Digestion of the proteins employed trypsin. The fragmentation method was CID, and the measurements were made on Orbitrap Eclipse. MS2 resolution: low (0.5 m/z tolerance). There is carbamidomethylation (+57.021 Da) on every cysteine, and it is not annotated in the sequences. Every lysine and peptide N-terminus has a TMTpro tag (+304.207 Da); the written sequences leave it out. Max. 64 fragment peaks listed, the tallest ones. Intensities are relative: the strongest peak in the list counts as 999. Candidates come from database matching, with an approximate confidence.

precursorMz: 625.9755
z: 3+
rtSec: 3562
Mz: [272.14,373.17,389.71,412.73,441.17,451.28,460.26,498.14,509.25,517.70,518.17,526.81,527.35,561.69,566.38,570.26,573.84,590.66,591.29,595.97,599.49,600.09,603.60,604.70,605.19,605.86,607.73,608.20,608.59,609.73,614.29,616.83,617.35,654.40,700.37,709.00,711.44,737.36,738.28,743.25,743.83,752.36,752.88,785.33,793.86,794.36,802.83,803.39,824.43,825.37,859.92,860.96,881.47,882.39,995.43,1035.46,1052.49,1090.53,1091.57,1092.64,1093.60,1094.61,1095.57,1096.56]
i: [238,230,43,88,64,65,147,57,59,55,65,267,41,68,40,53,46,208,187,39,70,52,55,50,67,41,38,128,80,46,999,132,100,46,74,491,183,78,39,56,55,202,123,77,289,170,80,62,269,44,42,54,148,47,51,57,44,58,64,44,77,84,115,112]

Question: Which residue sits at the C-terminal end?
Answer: That is arginine (R).

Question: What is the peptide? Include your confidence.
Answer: SFDGIGNGSNYSTPR
Posterior probability: 0.98

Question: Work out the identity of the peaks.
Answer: 272.14 y2, 373.17 y3, 412.73 y7²⁺, 460.26 y4, 526.81 y10²⁺ or b8²⁺, 570.26 b9²⁺, 654.40 b3, 709.00 b11²⁺, 711.44 b4, 737.36 y6, 738.28 y6+i, 752.36 b12²⁺, 793.86 b13-H2O²⁺, 824.43 y7 or b5, 881.47 b6 or y8

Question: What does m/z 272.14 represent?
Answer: Assignment for m/z 272.14: y2, i.e. the last 2 residues (PR), charge 1+.